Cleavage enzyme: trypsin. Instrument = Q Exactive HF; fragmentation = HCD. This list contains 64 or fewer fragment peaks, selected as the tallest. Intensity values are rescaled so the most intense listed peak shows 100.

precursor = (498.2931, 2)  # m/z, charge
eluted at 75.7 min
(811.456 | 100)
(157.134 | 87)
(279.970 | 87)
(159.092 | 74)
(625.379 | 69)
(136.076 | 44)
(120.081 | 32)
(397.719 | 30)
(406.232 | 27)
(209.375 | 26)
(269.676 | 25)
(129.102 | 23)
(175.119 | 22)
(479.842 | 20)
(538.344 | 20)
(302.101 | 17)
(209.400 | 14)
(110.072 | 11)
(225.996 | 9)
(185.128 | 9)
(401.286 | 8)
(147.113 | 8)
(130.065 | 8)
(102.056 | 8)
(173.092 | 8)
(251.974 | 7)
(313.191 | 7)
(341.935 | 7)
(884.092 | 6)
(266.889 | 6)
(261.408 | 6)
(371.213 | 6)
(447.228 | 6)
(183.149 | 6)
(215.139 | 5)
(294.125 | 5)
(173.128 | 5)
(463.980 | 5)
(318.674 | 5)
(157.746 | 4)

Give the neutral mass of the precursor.
Subtract 1.00728 from the m/z and multiply the result by 2: 994.572 Da.

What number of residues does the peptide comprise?
8 amino acid residues.

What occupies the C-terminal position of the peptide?
Arginine (R).

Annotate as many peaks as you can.
y1 at 175.119; y3 at 401.286; y4 at 538.344; y4++ at 269.676; y5 at 625.379; y5++ at 313.191; y6 at 811.456; y6++ at 406.232; b2 at 185.128; y6-NH3++ at 397.719; a2 at 157.134; imm(H) at 110.072; imm(W) at 159.092

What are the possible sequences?
AIWSHLLR
Estimated probability: 0.99